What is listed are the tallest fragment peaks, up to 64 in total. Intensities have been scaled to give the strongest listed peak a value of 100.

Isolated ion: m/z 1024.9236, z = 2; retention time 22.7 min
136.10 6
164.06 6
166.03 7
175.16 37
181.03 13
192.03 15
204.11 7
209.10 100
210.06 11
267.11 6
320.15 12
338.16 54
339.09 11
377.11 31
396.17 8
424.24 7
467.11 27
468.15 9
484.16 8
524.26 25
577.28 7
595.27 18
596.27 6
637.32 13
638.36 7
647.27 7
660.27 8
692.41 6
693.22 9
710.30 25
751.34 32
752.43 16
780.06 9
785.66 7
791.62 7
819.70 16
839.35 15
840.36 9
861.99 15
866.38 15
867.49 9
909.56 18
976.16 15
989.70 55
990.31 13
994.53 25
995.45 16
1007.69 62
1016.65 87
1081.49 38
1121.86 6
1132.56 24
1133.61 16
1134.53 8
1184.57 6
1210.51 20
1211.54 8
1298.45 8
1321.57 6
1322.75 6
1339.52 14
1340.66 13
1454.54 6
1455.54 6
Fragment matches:
| m/z | ion |
|---|---|
| 175.16 | y1 |
| 377.11 | y3 |
| 524.26 | y4 |
| 637.32 | y5 |
| 751.34 | y6 |
| 866.38 | y7 |
| 994.53 | y8 |
| 1081.49 | y9 |
| 1210.51 | y10 |
| 1339.52 | y11 |
| 1454.54 | y12 |
| 989.70 | y16^2 |
| 209.10 | b2 |
| 338.16 | b3 |
| 467.11 | b4 |
| 595.27 | b5 |
| 710.30 | b6 |
| 839.35 | b7 |
| 1298.45 | b11 |
| 1321.57 | y11-18 |
| 320.15 | b3-18 |
| 577.28 | b5-18 |
| 692.41 | b6-18 |
| 693.22 | b6-17 |
| 181.03 | a2 |
| 468.15 | b4 isotope |
| 596.27 | b5 isotope |
| 638.36 | y5 isotope |
| 752.43 | y6 isotope |
| 840.36 | b7 isotope |
| 867.49 | y7 isotope |
| 995.45 | y8 isotope |
| 1211.54 | y10 isotope |
| 1340.66 | y11 isotope |
| 1455.54 | y12 isotope |
Sequence: AHEEQDEESQDNLFSDR [confident]
Elemental formula: C82H121N25O37
Mass error: -1.4 ppm
Bond coverage: 15 of 16
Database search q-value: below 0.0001
Protein: Kinesin-like protein KIF14 (Kif14, L0N7N1)
Position in protein: 1318-1334
Neutral mass: 2047.833 Da

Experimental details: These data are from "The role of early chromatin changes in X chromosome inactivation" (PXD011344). This sample is of Mus musculus origin. Conditions of this sample: strain: TX1072 female embryonic stem cell line or derived clone; material: embryonic stem cell nuclear extract; extract: anti-FLAG immunoprecipitation, on-bead digest. Enzymatic digestion was performed using trypsin. Spectra were recorded on Orbitrap Fusion using HCD fragmentation. Fragment masses are of low resolution, good to about 0.5 m/z.